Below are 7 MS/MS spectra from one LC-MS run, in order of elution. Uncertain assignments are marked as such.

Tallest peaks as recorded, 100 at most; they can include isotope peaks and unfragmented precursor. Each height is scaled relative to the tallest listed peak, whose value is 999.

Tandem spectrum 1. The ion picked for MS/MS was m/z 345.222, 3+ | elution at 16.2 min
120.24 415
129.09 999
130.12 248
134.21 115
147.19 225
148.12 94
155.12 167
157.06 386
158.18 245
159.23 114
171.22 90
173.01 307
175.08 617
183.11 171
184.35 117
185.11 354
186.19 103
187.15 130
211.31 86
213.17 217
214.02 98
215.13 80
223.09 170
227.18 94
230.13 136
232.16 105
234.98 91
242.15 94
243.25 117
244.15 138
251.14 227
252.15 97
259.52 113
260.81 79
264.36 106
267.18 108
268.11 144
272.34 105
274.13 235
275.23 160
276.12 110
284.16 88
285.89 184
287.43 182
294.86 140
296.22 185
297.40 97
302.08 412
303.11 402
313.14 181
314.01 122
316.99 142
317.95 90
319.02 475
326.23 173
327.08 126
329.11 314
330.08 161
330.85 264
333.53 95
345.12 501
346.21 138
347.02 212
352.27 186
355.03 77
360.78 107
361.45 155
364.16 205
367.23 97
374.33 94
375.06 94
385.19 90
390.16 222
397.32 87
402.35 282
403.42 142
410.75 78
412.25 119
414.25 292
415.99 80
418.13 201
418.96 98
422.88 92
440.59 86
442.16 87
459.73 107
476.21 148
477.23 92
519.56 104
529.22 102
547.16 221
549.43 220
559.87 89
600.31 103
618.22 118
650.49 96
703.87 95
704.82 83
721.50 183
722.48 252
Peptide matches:
1. KAIATFKVR, 0.90
Assignments: F immonium 120.24; y(1)-H2O or b(3)++ 157.06; y(1) 175.08; b(5)++ 243.25; y(2) 274.13; b(3) 313.14; y(6)++ 361.45; y(3) 402.35; y(4) 549.43; y(5) 650.49; y(6) 721.50

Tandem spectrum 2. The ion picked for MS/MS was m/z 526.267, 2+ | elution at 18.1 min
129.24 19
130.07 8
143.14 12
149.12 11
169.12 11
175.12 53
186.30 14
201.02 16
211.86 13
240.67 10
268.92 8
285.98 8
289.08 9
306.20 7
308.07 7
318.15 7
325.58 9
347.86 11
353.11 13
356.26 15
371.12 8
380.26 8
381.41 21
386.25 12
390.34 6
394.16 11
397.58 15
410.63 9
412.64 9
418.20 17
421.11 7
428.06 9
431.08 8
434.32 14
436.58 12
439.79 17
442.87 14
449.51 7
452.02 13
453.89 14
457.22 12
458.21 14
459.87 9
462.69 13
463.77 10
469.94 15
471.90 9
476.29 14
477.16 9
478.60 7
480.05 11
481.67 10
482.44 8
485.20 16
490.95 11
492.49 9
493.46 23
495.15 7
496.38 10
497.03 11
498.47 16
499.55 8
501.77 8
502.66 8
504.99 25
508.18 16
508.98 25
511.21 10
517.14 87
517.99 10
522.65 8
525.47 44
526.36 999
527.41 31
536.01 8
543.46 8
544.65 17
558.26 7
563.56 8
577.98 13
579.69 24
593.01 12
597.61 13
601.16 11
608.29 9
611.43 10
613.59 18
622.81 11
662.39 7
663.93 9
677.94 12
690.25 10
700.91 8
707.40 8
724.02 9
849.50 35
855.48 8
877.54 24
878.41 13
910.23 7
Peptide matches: no reliable match

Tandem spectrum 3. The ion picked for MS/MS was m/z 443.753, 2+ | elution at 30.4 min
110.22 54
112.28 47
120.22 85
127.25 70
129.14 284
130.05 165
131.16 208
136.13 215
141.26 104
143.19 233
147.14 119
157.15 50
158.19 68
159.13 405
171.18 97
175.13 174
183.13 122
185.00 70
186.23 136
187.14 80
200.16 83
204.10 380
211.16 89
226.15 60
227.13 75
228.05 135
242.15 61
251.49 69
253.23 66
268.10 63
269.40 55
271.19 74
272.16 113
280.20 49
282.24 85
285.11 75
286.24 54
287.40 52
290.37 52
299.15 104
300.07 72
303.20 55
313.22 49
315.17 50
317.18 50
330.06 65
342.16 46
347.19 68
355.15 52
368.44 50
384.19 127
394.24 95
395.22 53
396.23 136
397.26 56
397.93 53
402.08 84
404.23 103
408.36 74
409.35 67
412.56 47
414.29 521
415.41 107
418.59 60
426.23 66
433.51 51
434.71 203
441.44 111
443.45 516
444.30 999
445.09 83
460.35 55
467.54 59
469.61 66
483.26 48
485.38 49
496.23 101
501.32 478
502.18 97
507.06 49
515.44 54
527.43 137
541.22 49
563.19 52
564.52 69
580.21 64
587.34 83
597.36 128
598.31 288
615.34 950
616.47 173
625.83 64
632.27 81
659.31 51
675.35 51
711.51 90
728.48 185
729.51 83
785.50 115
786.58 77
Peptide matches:
1. TGINSPLGK, 0.99
Assignments: y(1)-H2O 129.14; a(2) 131.16; y(1) 147.14; b(2) 159.13; y(2)-H2O 186.23; y(2) 204.10; b(3) 272.16; y(3)-H2O or y(6)-H2O++ 299.15; y(3) 317.18; y(4) 414.29; y(4) isotope 415.41; parent-H2O++ 434.71; y(5)-H2O 483.26; y(5) 501.32; y(5) isotope 502.18; y(6)-H2O 597.36; y(6)-NH3 598.31; y(6) 615.34; y(6) isotope 616.47; y(7) 728.48; y(7) isotope 729.51; y(8) 785.50

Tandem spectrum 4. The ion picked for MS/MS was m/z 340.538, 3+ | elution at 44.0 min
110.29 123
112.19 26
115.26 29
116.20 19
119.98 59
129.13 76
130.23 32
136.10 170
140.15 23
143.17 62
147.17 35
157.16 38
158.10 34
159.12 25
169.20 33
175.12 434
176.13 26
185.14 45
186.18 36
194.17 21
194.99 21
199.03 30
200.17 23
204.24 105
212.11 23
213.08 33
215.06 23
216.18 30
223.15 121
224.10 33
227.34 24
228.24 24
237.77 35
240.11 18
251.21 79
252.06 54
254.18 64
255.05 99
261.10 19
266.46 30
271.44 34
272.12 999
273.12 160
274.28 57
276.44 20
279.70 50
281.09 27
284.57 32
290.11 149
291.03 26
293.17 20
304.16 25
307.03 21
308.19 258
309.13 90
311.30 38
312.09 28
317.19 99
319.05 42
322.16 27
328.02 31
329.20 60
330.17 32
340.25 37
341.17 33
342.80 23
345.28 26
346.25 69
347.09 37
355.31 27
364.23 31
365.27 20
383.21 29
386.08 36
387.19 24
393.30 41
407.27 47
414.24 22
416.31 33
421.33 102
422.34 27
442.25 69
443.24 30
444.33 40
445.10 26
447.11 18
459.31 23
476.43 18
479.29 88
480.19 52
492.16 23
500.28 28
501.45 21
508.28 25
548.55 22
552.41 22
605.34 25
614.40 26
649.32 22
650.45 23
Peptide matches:
1. RLHRGAGPR, 0.30
2. something unlisted, 0.70
Assignments: H immonium 110.29; y(1) 175.12; b(3)++ 204.24; y(2)-NH3 255.05; y(2) 272.12; y(3) 329.20; b(3) 407.27

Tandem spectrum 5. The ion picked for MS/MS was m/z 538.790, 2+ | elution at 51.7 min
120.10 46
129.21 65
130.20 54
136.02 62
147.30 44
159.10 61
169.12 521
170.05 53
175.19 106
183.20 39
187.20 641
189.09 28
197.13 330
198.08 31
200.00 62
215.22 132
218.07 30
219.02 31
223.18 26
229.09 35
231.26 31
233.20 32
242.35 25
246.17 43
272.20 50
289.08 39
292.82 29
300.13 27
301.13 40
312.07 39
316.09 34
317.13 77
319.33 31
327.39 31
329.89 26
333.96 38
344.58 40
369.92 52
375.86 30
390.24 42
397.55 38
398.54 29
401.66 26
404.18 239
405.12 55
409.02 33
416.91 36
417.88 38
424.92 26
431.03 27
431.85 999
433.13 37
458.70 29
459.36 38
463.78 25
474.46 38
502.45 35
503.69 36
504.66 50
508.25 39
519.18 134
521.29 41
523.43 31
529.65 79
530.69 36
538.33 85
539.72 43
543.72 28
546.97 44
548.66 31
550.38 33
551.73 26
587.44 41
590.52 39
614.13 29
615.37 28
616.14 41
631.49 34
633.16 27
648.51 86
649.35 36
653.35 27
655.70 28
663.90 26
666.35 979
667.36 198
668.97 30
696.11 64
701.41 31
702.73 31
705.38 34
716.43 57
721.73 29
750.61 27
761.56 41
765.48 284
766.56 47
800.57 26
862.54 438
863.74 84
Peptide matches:
1. TLPVFDGATR, 0.90
Assignments: F immonium 120.10; y(1) 175.19; a(2) 187.20; b(2)-H2O 197.13; b(2) 215.22; y(4) 404.18; y(4) isotope 405.12; y(8)++ 431.85; y(5) 519.18; y(6) 666.35; y(6) isotope 667.36; y(7) 765.48; y(7) isotope 766.56; y(8) 862.54; y(8) isotope 863.74

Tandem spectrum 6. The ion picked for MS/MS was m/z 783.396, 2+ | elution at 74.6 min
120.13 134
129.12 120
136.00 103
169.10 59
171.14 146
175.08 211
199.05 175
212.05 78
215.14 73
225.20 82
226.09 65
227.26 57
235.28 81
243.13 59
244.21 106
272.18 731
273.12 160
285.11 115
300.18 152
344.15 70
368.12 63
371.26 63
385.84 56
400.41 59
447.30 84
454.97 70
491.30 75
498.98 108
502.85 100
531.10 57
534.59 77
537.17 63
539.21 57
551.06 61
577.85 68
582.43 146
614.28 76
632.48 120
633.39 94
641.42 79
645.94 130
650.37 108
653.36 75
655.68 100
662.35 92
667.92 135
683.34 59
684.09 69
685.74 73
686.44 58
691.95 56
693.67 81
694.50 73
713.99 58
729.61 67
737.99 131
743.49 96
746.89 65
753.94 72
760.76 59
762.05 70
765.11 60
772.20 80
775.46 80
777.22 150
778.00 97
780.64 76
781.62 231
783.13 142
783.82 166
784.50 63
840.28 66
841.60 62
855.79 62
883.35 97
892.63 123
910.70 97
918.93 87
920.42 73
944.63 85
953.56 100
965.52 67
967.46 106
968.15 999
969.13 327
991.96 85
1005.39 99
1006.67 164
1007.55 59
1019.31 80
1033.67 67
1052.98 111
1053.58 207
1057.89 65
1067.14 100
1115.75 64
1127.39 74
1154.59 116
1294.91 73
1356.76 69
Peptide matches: no peptide assigned

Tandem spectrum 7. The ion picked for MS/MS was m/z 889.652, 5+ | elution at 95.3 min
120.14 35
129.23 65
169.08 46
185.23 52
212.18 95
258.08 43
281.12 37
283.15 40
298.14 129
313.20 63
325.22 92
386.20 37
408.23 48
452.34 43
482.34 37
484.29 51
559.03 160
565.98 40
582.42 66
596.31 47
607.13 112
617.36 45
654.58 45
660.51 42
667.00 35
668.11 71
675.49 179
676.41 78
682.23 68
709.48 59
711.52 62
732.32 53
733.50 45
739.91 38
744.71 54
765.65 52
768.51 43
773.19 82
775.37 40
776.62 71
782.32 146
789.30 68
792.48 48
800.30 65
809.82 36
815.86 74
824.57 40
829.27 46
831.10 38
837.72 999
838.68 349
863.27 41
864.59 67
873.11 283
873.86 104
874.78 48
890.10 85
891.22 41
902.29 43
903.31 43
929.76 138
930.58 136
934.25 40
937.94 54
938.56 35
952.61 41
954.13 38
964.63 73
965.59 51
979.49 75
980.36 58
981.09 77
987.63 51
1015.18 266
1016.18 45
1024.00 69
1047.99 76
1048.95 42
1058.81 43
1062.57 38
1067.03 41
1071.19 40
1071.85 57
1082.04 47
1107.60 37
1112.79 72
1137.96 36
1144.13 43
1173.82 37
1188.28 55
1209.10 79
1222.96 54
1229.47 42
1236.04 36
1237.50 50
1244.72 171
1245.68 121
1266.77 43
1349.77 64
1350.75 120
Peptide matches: none found

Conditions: organism=Methylorubrum extorquens PA1. Sample conditions: strain: PA1; material: bacterial cells. Protease for the digest: trypsin. The instrument in this experiment was Orbitrap Fusion; ions were fragmented by HCD. Fragments were measured at unit resolution, so match them within 0.5 m/z.